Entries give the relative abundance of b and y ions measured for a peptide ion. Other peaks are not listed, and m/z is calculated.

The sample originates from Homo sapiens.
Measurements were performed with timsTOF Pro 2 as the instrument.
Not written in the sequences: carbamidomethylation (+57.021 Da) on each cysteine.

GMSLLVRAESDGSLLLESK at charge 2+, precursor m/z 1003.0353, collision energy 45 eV
363.187 34 y3
476.271 100 y4
589.356 19 y5
846.493 88 y8
1044.551 51 b10
1048.552 35 y10
1159.578 37 b11
1404.733 56 y13

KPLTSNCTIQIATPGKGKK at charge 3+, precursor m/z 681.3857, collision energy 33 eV
307.703 57 y6²⁺
450.287 100 y9²⁺
451.724 52 b8²⁺
508.266 73 b9²⁺
517.346 64 y5
572.295 68 b10²⁺
614.398 91 y6
628.837 68 b11²⁺
664.356 46 b12²⁺
715.446 74 y7
786.483 45 y8
899.567 43 y9
902.440 43 b8
957.527 70 y18²⁺
1027.626 46 y10
1143.583 43 b10
1256.667 5 b11

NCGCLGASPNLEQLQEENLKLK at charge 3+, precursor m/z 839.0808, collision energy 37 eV
260.197 85 y2
275.081 8 b2
332.102 100 b3
388.292 76 y3
492.133 97 b4
605.217 60 b5
615.419 53 y5
686.378 82 y11²⁺
733.276 45 b7
820.308 68 b8
873.504 75 y7
891.983 76 y15²⁺
927.502 94 y16²⁺
956.013 99 y17²⁺
1001.563 81 y8
1012.555 81 y18²⁺
1092.570 83 y19²⁺
1114.647 21 y9
1121.081 37 y20²⁺
1128.523 58 b20²⁺
1242.705 55 y10
1273.530 48 b12

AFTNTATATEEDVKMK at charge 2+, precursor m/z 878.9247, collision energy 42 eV
406.248 58 y3
505.317 38 y4
535.251 49 b5
606.288 45 b6
620.344 26 y5
749.386 39 y6
878.429 47 y7
879.421 100 b9
979.477 21 y8
1050.514 50 y9
1151.561 37 y10
1222.598 4 y11
1323.646 18 y12
1351.601 4 b13
1479.696 41 b14

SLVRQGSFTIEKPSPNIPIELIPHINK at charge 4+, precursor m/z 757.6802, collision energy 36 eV
261.156 48 y2
374.240 37 y3
417.763 81 y7²⁺
511.299 18 y4
584.352 31 b5
587.353 66 y10²⁺
608.352 100 y5
641.373 24 b6
721.436 29 y6
728.405 24 b7
765.917 26 b14²⁺
834.520 61 y7
871.465 27 b16²⁺
875.473 30 b8
905.533 24 y16²⁺
928.007 35 b17²⁺
963.562 13 y8
976.534 35 b18²⁺
1076.646 24 y9
1089.605 23 b10
1097.597 27 b20²⁺
1154.139 9 b21²⁺
1173.699 24 y10
1210.681 37 b22²⁺
1218.648 17 b11

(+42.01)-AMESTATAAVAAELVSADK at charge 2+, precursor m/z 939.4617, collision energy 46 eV
245.095 34 b2
262.140 35 y2
333.177 23 y3
374.138 100 b3
420.209 83 y4
461.170 36 b4
519.277 34 y5
562.218 64 b5
632.361 56 y6
633.255 31 b6
734.303 40 b7
761.404 36 y7
805.340 37 b8
832.441 56 y8
876.377 28 b9
903.478 98 y9
975.445 40 b10
1002.547 76 y10
1046.482 3 b11
1073.584 48 y11
1117.519 24 b12
1144.621 50 y12
1245.668 25 y13
1316.706 18 y14
1417.753 14 y15
1458.714 22 b15
1504.785 13 y16
1633.828 21 y17

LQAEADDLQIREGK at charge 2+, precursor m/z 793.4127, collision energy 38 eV
242.150 53 b2
313.187 72 b3
442.230 100 b4
489.278 29 y4
602.362 28 y5
628.294 40 b6
730.421 64 y6
743.321 51 b7
843.505 12 y7
958.532 5 y8
984.463 22 b9
1073.559 28 y9
1097.547 28 b10
1144.596 19 y10
1253.648 58 b11
1273.638 27 y11
1344.675 10 y12

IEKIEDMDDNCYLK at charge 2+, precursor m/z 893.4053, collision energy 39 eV
260.197 49 y2
371.229 5 b3
484.313 46 b4
613.356 29 b5
728.383 100 b6
859.423 31 b7
927.388 36 y7
1058.428 26 y8
1089.477 36 b9
1173.455 34 y9
1302.498 11 y10
1415.582 21 y11
1543.677 5 y12

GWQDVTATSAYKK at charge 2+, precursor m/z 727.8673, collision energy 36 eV
275.208 8 y2
372.167 27 b3
438.271 42 y3
487.194 48 b4
509.308 34 y4
586.262 21 b5
596.340 25 y5
687.310 13 b6
697.388 26 y6
758.347 22 b7
768.425 28 y7
859.394 16 b8
869.473 100 y8
968.541 41 y9
1017.464 14 b10
1083.568 55 y10
1180.527 9 b11
1211.627 5 y11

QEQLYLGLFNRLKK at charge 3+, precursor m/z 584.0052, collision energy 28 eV
386.167 18 b3
403.256 24 y6²⁺
459.798 32 y7²⁺
488.309 37 y8²⁺
544.851 38 y9²⁺
626.382 100 y10²⁺
658.436 21 y5
662.314 19 b5
681.862 24 b11²⁺
682.924 25 y11²⁺
746.954 37 y12²⁺
805.504 12 y6
811.475 28 y13²⁺
918.588 22 y7
975.610 29 y8
1088.694 7 y9

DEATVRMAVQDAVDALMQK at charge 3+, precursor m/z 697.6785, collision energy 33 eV
245.077 33 b2
316.114 30 b3
336.669 33 b6²⁺
406.212 19 y3
417.162 40 b4
437.708 42 b8²⁺
487.242 43 b9²⁺
516.230 27 b5
519.296 35 y4
551.271 23 b10²⁺
559.779 46 y10²⁺
590.333 36 y5
608.785 42 b11²⁺
644.304 38 b12²⁺
672.331 28 b6
693.838 7 b13²⁺
705.360 40 y6
751.351 35 b14²⁺
788.403 41 y14²⁺
803.372 19 b7
804.428 100 y7
837.937 43 y15²⁺
874.409 38 b8
875.466 30 y8
888.461 68 y16²⁺
923.979 61 y17²⁺
973.477 50 b9
990.492 50 y9
1101.536 37 b10
1118.551 15 y10
1216.563 25 b11
1217.620 18 y11
1287.600 18 b12

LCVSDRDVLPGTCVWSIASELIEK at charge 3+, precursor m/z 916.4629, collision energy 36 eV
274.122 32 b2
276.155 23 y2
373.190 27 b3
389.239 29 y3
473.227 15 b8²⁺
502.324 45 y4
529.769 25 b9²⁺
575.249 11 b5
578.295 29 b10²⁺
588.319 24 y10²⁺
631.366 35 y5
637.853 26 y11²⁺
657.330 23 b12²⁺
717.869 25 y12²⁺
718.398 34 y6
737.345 32 b13²⁺
786.879 100 b14²⁺
789.435 40 y7
845.429 45 y15²⁺
846.377 13 b7
879.919 28 b15²⁺
901.971 21 y16²⁺
902.519 31 y8
923.435 25 b16²⁺
945.446 23 b8
979.977 28 b17²⁺
989.551 33 y9
1015.495 29 b18²⁺
1058.530 42 b9
1059.011 28 b19²⁺
1175.631 29 y10
1180.075 18 b21²⁺
1188.099 16 y21²⁺
1212.604 24 b11
1236.617 16 b22²⁺
1237.633 35 y22²⁺
1274.699 16 y11
1301.138 19 b23²⁺
1313.652 11 b12
1317.649 16 y23²⁺
1434.730 14 y12
1473.682 15 b13
1535.777 16 y13
1572.751 13 b14
1592.799 17 y14
1689.852 17 y15